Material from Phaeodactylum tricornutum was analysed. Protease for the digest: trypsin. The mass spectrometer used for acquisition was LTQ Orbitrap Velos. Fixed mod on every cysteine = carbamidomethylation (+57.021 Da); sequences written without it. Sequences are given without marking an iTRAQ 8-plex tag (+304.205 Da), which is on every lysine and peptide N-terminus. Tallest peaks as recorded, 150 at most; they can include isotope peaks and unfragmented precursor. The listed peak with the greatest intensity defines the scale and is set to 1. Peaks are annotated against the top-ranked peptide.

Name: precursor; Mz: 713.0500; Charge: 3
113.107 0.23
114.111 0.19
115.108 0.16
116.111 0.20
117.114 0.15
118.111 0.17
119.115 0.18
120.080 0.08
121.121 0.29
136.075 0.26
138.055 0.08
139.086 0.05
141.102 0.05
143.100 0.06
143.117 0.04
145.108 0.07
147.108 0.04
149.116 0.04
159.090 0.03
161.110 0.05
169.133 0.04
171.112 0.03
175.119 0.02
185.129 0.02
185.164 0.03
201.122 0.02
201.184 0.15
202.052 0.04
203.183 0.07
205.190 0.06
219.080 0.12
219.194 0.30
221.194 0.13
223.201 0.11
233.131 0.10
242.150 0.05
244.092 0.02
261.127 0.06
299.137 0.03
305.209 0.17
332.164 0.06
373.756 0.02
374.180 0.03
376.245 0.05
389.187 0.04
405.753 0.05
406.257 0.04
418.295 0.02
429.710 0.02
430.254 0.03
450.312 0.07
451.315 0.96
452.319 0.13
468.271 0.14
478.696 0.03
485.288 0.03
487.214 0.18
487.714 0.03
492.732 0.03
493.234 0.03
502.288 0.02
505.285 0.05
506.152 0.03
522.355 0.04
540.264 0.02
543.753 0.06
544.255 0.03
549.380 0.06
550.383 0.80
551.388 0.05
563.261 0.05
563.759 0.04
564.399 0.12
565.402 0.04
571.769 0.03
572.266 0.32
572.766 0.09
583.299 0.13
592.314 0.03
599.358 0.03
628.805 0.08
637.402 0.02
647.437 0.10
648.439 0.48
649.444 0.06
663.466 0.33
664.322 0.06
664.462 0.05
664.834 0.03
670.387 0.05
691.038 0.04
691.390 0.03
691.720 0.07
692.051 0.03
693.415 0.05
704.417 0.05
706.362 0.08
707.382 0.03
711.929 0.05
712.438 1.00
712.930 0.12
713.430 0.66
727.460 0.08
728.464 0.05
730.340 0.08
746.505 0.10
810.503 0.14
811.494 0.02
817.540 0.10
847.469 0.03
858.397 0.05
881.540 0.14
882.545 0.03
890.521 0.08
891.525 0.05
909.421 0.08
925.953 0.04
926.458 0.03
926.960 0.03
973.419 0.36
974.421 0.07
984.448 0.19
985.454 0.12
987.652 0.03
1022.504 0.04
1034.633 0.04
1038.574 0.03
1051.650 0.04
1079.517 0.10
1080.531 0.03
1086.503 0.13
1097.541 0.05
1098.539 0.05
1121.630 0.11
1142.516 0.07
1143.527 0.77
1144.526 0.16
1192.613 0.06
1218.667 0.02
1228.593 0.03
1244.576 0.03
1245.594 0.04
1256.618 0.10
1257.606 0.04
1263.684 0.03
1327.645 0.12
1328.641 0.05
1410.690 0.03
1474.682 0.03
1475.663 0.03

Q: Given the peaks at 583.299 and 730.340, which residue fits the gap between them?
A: For a gap of 147.041, the match is methionine (M) with oxidation, with residue mass 147.035.

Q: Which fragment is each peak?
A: 113.107 -> reporter ion | 114.111 -> reporter ion | 115.108 -> reporter ion | 116.111 -> reporter ion | 117.114 -> reporter ion | 118.111 -> reporter ion | 119.115 -> reporter ion | 121.121 -> reporter ion | 136.075 -> imm. Y | 143.117 -> int(LG-CO) | 171.112 -> int(LG) | 185.129 -> int(LA) | 219.080 -> int(AM(ox)) | 233.131 -> int(M(ox)I-CO) | 242.150 -> int(GLA) | 244.092 -> int(QD) | 261.127 -> int(M(ox)I) | 305.209 -> tag ion | 332.164 -> int(LAM(ox)) | 373.756 -> y4-CH4SO++ | 389.187 -> int(GLAM(ox)) | 405.753 -> y4++ | 406.257 -> y4++ isotope | 451.315 -> y1 | 452.319 -> y1 isotope | 468.271 -> b1 | 506.152 -> int(DM(ox)QD) | 550.383 -> y2 | 551.388 -> y2 isotope | 583.299 -> b2 | 663.466 -> y3 | 691.720 -> parent-CH4SO+++ | 692.051 -> parent-CH4SO+++ isotope | 704.417 -> y10++ | 707.382 -> parent-NH3+++ | 730.340 -> b3 | 746.505 -> y4-CH4SO | 810.503 -> y4 | 817.540 -> y5-CH4SO | 858.397 -> b4 | 881.540 -> y5 | 882.545 -> y5 isotope | 909.421 -> b5-CH4SO | 973.419 -> b5 | 974.421 -> b5 isotope | 987.652 -> y7-CH4SO | 1022.504 -> b6-CH4SO | 1034.633 -> y7-NH3 | 1051.650 -> y7 | 1086.503 -> b6 | 1143.527 -> b7 | 1144.526 -> b7 isotope | 1192.613 -> b8-CH4SO | 1256.618 -> b8 | 1327.645 -> b9 | 1328.641 -> b9 isotope | 1410.690 -> b10-CH4SO | 1474.682 -> b10

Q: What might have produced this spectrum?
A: YDM(ox)QDLGLAM(ox)IVK
Estimated probability: 0.99
Runners-up: none

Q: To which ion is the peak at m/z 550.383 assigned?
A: Ion: y2. m/z: 550.383. Corresponds to the last 2 residues (VK), charge 1+.

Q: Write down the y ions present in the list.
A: y1, y2, y3, y4, y5, y7 and y10.

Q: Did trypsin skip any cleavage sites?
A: Zero.

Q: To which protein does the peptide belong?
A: ribose-phosphate diphosphokinase (PTTT1_LOCUS5189, A0A8J9X026), residues 87 to 99.